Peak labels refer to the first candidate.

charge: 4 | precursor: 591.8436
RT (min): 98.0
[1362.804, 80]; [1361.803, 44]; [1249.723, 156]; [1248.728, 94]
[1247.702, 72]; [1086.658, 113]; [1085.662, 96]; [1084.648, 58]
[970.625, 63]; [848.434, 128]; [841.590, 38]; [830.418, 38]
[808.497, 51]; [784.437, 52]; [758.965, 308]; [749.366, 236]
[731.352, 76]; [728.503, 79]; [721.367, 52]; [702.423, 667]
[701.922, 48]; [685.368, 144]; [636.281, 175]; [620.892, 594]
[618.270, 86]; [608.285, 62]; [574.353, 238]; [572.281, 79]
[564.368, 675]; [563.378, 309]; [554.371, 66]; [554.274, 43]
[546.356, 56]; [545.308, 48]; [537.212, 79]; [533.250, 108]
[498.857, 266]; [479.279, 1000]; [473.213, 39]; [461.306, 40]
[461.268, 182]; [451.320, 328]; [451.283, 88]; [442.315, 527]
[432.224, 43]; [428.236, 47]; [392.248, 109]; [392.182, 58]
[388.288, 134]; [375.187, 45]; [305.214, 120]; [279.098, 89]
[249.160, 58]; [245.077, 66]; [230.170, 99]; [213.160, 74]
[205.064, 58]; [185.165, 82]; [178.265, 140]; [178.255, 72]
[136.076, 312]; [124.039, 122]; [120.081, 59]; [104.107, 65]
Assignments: 451.32 = y1, 442.32 = y2^2, 498.86 = y3^2, 563.38 = y4^2, 620.89 = y5^2, 702.42 = y6^2, 758.97 = y7^2, 808.50 = y8^2, 205.06 = b2, 537.21 = b6, 636.28 = b7, 749.37 = b8, 848.43 = b9, 554.37 = y4-H2O^2, 473.21 = b6-CH4SO, 572.28 = b7-CH4SO, 618.27 = b7-H2O, 685.37 = b8-CH4SO, 731.35 = b8-H2O, 784.44 = b9-CH4SO, 830.42 = b9-H2O, 608.29 = a7, 721.37 = a8, 185.17 = VL-CO internal, 213.16 = VL internal, 245.08 = DE internal, 279.10 = YD internal, 392.18 = LYD internal, 120.08 = imm F, 136.08 = imm Y, 305.21 = whole tag
Assignment: GM[Oxidation]GGAFVLVLYDEIK[TMTpro]K[TMTpro]
Confidence: very strong, 99%
Modified residues: oxidation on M2, a TMTpro tag on K15 and a TMTpro tag on K16; Backbone bonds with an ion: 11 of 15; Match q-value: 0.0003; Measured neutral mass: 2363.345 Da; Residues whose order the peaks leave open: G1-M2, G3-F6

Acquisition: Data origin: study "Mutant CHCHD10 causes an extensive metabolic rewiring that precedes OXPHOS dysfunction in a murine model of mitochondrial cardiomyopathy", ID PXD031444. Sample species: Mus musculus. Conditions of this sample: material: heart. Enzyme used for proteolysis: trypsin. Instrument: Orbitrap Fusion Lumos; fragmentation: HCD.